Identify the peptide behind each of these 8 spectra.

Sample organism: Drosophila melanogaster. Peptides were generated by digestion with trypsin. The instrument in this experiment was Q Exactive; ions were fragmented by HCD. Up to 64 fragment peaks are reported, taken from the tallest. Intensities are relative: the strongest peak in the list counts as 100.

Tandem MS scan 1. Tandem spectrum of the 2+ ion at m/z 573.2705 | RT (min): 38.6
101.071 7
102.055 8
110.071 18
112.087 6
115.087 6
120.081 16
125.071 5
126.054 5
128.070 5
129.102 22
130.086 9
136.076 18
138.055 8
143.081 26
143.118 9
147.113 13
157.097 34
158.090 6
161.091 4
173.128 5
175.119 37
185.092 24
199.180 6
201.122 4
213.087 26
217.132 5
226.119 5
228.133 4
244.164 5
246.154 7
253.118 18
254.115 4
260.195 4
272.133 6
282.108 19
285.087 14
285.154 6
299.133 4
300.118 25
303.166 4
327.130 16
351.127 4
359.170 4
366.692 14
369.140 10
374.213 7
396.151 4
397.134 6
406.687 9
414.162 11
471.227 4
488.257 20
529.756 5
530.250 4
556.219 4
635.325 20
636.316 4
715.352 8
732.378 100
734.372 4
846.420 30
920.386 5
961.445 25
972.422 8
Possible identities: {"SPDNPFNQAR": "99%"}
Matched intensity: 61%
Taxon: Drosophila melanogaster
Observed mass: 1144.526 Da
Order taken from the database: none
Peaks accounted for: 732.378 (y6), 175.119 (y1), 157.097 (a2), 846.420 (y7), 213.087 (int(PD)), 300.118 (b3), 961.445 (y8), 185.092 (b2), 635.325 (y5), 488.257 (y4), 282.108 (b3-H2O), 327.130 (int(PDN)), 120.081 (immonium F), 366.692 (y6++), 414.162 (b4), 715.352 (y6-NH3), 246.154 (y2), 101.071 (immonium Q), 374.213 (y3), 397.134 (b4-NH3), 112.087 (immonium R-NH3), 158.090 (y1-NH3), 529.756 (y9++), 471.227 (y4-NH3), 359.170 (int(NPF)), 396.151 (b4-H2O)

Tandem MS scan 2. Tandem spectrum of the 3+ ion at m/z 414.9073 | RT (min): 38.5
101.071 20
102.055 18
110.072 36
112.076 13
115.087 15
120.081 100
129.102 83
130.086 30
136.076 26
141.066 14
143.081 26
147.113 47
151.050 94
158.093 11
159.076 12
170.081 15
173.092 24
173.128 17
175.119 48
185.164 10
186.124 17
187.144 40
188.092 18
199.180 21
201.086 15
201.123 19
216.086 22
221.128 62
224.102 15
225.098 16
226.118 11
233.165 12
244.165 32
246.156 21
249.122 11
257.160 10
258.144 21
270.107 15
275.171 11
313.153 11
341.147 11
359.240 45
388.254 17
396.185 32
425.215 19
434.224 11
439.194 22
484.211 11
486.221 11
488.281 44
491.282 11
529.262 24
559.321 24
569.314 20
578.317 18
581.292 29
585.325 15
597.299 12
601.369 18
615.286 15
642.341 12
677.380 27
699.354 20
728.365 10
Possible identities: {"AKDDVINVIQK": "90%"}
Matched intensity: 21%
Observed mass: 1241.700 Da
Order taken from the database: A1-V5
Peaks accounted for: 129.102 (y1-H2O), 147.113 (y1), 244.165 (y4++), 130.086 (y1-NH3), 529.262 (b5), 258.144 (y2-NH3), 101.071 (immonium Q), 601.369 (y5), 388.254 (y3), 642.341 (b6), 275.171 (y2), 257.160 (y2-H2O)

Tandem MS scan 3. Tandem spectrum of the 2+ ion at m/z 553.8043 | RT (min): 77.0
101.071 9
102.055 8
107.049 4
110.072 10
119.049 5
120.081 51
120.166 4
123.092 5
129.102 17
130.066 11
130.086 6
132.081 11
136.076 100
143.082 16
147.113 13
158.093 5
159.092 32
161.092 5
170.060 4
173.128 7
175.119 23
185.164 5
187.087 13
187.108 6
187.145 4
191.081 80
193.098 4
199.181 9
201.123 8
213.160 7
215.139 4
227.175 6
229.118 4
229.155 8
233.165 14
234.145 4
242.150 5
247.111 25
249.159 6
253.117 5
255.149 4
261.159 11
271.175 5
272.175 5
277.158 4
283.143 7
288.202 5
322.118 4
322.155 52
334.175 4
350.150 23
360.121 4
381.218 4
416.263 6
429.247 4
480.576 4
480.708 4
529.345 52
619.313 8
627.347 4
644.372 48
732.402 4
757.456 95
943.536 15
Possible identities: {"YWLDIQLR": "99%"}
Matched intensity: 52%
Taxon: Drosophila melanogaster
Observed mass: 1105.594 Da
Order taken from the database: none
Peaks accounted for: 136.076 (immonium Y), 757.456 (y6), 322.155 (a2), 529.345 (y4), 644.372 (y5), 159.092 (immonium W), 350.150 (b2), 175.119 (y1), 943.536 (y7), 101.071 (immonium Q), 201.123 (int(LD-CO)), 416.263 (y3), 288.202 (y2), 271.175 (y2-NH3), 158.093 (y1-NH3), 242.150 (int(IQ)), 229.118 (int(LD)), 627.347 (y5-NH3)

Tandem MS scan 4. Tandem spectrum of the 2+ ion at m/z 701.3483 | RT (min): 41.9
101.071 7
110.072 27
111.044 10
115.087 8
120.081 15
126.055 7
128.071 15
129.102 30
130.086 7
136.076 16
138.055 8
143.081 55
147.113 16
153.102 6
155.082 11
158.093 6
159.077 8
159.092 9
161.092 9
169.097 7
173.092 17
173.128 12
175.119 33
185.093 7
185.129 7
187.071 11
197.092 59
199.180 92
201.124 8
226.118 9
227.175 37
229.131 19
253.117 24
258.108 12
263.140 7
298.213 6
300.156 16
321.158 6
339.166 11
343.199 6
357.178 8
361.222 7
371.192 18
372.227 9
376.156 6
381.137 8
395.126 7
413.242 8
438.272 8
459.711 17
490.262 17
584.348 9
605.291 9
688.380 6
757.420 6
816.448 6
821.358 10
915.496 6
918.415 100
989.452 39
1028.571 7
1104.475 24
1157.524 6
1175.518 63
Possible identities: {"LIADAPSEDEVSR": "99%"}
Matched intensity: 51%
Taxon: Drosophila melanogaster
Observed mass: 1400.682 Da
Order taken from the database: S7-E8, V11-S12
Peaks accounted for: 918.415 (y8), 199.180 (a2), 1175.518 (y11), 989.452 (y9), 227.175 (b2), 175.119 (y1), 1104.475 (y10), 371.192 (int(IADA)), 459.711 (y8++), 490.262 (y4), 300.156 (int(IAD)), 258.108 (int(ADA)), 187.071 (int(AD)), 821.358 (y7), 605.291 (y5), 159.077 (int(AD-CO)), 413.242 (b4), 185.093 (int(PS)), 169.097 (int(AP)), 185.129 (int(IA)), 361.222 (y3), 158.093 (y1-NH3), 298.213 (b3)

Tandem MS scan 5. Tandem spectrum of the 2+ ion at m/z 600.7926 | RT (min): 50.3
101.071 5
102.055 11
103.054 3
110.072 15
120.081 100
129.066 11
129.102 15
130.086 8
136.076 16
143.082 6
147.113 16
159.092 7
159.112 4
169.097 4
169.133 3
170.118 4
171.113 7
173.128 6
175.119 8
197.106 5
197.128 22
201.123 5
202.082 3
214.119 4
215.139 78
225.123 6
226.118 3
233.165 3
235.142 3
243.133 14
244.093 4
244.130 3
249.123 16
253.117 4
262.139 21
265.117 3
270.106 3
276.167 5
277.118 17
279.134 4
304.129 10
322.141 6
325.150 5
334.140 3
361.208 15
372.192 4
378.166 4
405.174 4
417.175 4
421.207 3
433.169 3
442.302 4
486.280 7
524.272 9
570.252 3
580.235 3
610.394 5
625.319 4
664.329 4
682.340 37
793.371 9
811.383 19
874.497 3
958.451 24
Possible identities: {"EIFEGTYVDK": "99%"}
Matched intensity: 71%
Taxon: Drosophila melanogaster
Observed mass: 1199.571 Da
Order taken from the database: E1-I2
Peaks accounted for: 120.081 (immonium F), 215.139 (a2), 682.340 (y6), 958.451 (y8), 262.139 (y2), 811.383 (y7), 277.118 (int(FE)), 136.076 (immonium Y), 147.113 (y1), 249.123 (int(FE-CO)), 361.208 (y3), 129.102 (y1-H2O), 243.133 (b2), 102.055 (a1), 304.129 (int(GTY-H2O)), 524.272 (y4), 793.371 (y7-H2O), 130.086 (y1-NH3), 225.123 (b2-H2O), 322.141 (int(GTY)), 625.319 (y5), 664.329 (y6-H2O), 372.192 (b3-H2O), 378.166 (int(YVD)), 334.140 (int(FEG)), 244.130 (y2-H2O), 421.207 (int(GTYV)), 265.117 (int(TY))

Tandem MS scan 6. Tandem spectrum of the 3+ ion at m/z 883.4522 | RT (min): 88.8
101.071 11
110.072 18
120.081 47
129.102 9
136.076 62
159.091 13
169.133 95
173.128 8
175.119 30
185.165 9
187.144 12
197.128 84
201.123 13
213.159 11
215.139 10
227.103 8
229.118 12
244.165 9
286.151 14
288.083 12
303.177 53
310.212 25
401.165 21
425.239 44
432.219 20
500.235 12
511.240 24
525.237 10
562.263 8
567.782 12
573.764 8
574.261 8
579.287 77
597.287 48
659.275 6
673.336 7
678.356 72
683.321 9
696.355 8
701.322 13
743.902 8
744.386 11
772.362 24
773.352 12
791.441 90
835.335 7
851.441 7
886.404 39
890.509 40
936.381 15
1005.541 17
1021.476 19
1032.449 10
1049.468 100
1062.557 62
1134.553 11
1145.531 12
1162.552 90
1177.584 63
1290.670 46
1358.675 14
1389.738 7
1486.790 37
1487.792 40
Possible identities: {"ITDFSHANYIPVLDGDVLVFEQR": "99%"}
Matched intensity: 84%
Observed mass: 2647.335 Da
Order taken from the database: I1-T2, D3-H6
Peaks accounted for: 1049.468 (b9), 791.441 (y6), 1162.552 (b10), 197.128 (b2-H2O), 579.287 (y4), 678.356 (y5), 1177.584 (y10), 136.076 (immonium Y), 1062.557 (y9), 303.177 (y2), 597.287 (int(PVLDGD)), 120.081 (immonium F), 1290.670 (y11), 425.239 (int(PVLD)), 1487.792 (y13 M+1), 890.509 (y7), 886.404 (b8), 1486.790 (y13), 175.119 (y1), 310.212 (int(IPV)), 772.362 (b7), 401.165 (int(LDGD)), 432.219 (y3), 1021.476 (a9), 110.072 (immonium H), 1005.541 (y8), 1358.675 (b12), 286.151 (y2-NH3), 701.322 (b6), 201.123 (int(LD-CO)), 229.118 (int(LD)), 288.083 (int(DGD)), 187.144 (a2), 1145.531 (b10-NH3), 213.159 (int(VL)), 1134.553 (a10), 101.071 (immonium Q), 215.139 (b2), 525.237 (b9++), 1032.449 (b9-NH3), 683.321 (b6-H2O), 185.165 (int(VL-CO)), 743.902 (y13++), 562.263 (y4-NH3), 1389.738 (y12)

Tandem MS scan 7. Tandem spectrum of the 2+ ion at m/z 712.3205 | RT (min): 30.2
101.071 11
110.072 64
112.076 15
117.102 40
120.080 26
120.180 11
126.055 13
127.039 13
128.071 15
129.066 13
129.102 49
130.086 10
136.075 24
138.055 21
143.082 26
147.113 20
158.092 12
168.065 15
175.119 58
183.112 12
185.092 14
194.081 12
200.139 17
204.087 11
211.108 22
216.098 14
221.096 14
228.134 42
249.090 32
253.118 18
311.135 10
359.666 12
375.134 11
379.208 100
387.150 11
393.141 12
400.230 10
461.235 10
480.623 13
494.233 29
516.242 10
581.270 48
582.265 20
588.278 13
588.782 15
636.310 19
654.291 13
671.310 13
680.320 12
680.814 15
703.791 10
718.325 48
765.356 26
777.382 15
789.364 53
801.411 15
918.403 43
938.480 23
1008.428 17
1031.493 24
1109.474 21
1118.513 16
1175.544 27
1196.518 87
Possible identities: {"VQSTNEEFENAR": "90%"}
Matched intensity: 23%
Taxon: Drosophila melanogaster
Observed mass: 1422.626 Da
Order taken from the database: V1-Q2, S3-T4, N5-E6, F8-A11
Peaks accounted for: 1196.518 (y10), 175.119 (y1), 228.134 (b2), 765.356 (y6), 120.080 (immonium F), 211.108 (b2-NH3), 636.310 (y5), 1008.428 (y8), 200.139 (a2), 158.092 (y1-NH3), 101.071 (immonium Q)

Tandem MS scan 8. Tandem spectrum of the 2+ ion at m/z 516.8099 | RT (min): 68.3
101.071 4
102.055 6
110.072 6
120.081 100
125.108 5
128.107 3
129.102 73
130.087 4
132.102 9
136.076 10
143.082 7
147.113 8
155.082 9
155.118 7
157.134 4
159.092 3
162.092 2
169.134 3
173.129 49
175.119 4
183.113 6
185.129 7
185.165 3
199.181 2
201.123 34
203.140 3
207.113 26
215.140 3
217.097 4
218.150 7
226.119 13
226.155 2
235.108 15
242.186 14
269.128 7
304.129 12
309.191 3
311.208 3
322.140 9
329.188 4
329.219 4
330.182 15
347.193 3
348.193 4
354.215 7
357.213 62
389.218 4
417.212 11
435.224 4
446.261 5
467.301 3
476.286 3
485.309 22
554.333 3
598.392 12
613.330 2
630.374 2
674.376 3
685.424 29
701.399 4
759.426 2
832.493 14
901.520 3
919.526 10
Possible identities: {"LSFSLKPGAL": "99%"}
Matched intensity: 71%
Taxon: Drosophila melanogaster
Observed mass: 1031.605 Da
Order taken from the database: P7-G8
Peaks accounted for: 120.081 (immonium F), 357.213 (y4), 173.129 (a2), 201.123 (b2), 685.424 (y7), 207.113 (int(SF-CO)), 485.309 (y5), 330.182 (b3-H2O), 235.108 (int(SF)), 242.186 (int(LK)), 832.493 (y8), 226.119 (int(PGA)), 598.392 (y6), 304.129 (int(SFS-H2O)), 417.212 (b4-H2O), 919.526 (y9), 132.102 (y1), 322.140 (int(SFS)), 155.082 (int(PG)), 185.129 (y2-H2O), 354.215 (int(KPGA)), 183.113 (b2-H2O), 329.219 (int(SLK)), 435.224 (b4), 348.193 (b3), 217.097 (int(SF-H2O)), 203.140 (y2), 901.520 (b9), 311.208 (int(SLK-H2O)), 476.286 (int(FSLK)), 226.155 (int(KP))